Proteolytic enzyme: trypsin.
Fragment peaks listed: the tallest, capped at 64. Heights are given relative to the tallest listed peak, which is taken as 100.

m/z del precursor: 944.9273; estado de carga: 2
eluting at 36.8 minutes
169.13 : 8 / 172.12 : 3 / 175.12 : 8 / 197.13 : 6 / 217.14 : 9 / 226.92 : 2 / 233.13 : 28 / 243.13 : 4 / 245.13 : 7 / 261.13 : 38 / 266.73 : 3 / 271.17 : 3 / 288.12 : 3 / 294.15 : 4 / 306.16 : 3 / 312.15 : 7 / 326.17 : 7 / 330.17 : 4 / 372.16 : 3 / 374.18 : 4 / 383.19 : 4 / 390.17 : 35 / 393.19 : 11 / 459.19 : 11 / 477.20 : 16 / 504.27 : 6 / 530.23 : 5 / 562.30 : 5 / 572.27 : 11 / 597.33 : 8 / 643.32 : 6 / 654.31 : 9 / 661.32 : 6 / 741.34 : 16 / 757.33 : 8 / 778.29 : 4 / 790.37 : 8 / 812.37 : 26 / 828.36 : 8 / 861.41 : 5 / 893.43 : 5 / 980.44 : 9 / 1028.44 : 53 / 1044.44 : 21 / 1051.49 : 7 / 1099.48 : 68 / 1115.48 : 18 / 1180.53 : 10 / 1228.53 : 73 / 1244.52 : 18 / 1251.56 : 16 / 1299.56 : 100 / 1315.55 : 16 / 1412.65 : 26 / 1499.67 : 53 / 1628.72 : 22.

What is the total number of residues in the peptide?
Residue count: 17.

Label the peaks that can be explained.
- y_1, 175.12
- y_2, 306.16
- y_3, 393.19
- y_5, 654.31
- y_6, 741.34
- y_7, 812.37
- y_9, 1028.44
- y_10, 1099.48
- y_11, 1228.53
- y_12, 1299.56
- y_13, 1412.65
- y_14, 1499.67
- y_15, 1628.72
- b_2, 261.13
- b_3, 390.17
- b_4, 477.20
- b_6, 661.32
- b_7, 790.37
- b_8, 861.41
- b_2-CH4SO, 197.13
- b_3-CH4SO, 326.17
- b_3-H2O, 372.16
- b_4-H2O, 459.19
- b_5-H2O, 572.27
- b_6-CH4SO, 597.33
- b_6-H2O, 643.32
- a_2, 233.13
- LE internal, 243.13
- EAS internal, 288.12
- LES-H2O internal, 312.15
- LES internal, 330.17

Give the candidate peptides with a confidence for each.
M[Oxidation]LESLAEASEASNFSMR
Conf.: 99%

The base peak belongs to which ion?
The peak at m/z 1299.56 is assigned to y_12, which represents the last 12 residues (AEASEASNFSMR), charge 1+.

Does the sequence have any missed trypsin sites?
No missed sites.

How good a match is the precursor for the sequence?
m/z (calc) = 944.9244; error = +3.1 ppm.

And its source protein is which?
Probable alpha,alpha-trehalose-phosphate synthase [UDP-forming] 7 (TPS7, Q9LMI0), residues 829 to 845.